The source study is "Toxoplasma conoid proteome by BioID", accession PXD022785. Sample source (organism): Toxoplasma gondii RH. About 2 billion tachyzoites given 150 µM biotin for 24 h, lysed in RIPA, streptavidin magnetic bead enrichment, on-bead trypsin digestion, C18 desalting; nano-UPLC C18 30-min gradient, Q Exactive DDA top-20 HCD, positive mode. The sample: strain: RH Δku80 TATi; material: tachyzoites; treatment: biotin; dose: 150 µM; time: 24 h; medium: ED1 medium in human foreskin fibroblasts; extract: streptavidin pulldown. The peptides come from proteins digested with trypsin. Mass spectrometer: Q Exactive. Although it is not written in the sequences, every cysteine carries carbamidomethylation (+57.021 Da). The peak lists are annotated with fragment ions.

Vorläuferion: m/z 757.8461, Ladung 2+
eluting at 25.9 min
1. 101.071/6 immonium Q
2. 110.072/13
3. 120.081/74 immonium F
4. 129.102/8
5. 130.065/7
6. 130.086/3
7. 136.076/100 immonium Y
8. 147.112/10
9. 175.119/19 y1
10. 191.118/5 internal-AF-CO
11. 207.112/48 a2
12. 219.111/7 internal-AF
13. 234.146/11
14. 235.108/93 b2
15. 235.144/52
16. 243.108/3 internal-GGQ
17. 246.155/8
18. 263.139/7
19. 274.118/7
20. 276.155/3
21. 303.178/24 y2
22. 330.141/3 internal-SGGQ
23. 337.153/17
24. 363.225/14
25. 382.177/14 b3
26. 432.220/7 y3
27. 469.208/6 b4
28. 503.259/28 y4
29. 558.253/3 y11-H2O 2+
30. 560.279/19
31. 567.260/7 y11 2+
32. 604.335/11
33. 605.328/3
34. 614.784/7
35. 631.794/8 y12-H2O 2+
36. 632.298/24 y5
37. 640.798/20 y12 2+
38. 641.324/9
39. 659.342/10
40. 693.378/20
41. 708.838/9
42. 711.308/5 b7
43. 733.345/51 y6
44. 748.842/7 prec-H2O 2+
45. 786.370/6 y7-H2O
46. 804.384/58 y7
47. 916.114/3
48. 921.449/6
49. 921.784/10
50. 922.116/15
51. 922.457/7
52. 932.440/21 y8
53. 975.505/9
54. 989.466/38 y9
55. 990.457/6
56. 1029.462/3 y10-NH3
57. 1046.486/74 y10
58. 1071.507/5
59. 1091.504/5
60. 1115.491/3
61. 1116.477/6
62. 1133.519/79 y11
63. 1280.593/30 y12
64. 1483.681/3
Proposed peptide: YAFSGGQATEAEQR
How sure: 0.99
Precursor mass error: -1.4 ppm | Intensity explained: 73% | Bonds covered: 12 of 13 | Order not fixed by the main ion series: Y1-A2